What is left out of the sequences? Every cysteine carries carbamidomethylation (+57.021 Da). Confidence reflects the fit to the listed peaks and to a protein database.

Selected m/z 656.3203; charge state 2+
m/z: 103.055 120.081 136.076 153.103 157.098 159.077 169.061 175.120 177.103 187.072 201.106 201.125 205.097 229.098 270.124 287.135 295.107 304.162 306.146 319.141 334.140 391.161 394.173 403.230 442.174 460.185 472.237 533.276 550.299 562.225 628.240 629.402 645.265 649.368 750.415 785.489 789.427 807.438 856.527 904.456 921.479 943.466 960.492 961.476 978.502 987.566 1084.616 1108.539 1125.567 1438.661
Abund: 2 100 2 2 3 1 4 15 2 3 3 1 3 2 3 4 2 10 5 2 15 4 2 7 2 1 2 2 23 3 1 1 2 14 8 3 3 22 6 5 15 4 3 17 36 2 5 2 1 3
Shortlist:
#1 [Formyl]-SAFGNGTVFVER: 0.80
#2 S[Formyl]AFGNGTVFVER: 0.10
Too few site-determining ions to place the modification firmly.
Source protein: Pyruvate carboxylase (SMACR_05967, A0A8S8ZUM7)
Ions assigned, assuming the first: 120.081 imm. F | 978.502 y9 | 550.299 y4 | 807.438 y7 | 961.476 y9-NH3 | 921.479 y8 | 175.120 y1 | 334.140 b3 | 649.368 y5 | 304.162 y2 | 750.415 y6 | 403.230 y3 | 306.146 a3 | 904.456 y8-NH3 | 287.135 y2-NH3 | 169.061 b2-H2O | 391.161 b4 | 205.097 internal FG | 960.492 y9-H2O | 187.072 b2 | 562.225 b6 | 789.427 y7-H2O | 319.141 internal FGN | 645.265 b7-H2O | 533.276 y4-NH3 | 1108.539 y10-NH3 | 177.103 internal FG-CO | 159.077 a2 | 1125.567 y10 | 201.125 internal TV

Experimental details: The sample was sourced from Sordaria macrospora. Sample conditions: material: mycelium; medium: Sordaria Westergaard's medium with 50 nM biotin and 40 mg/L arginine; time: 4 days growth; treatment: biotin boost 10 µM, 30 min; extract: biotin affinity purification (Strep-Tactin). The protease here was trypsin. MS/MS acquired on Q Exactive HF. The software merged each recognised isotope cluster into one peak at charge 1.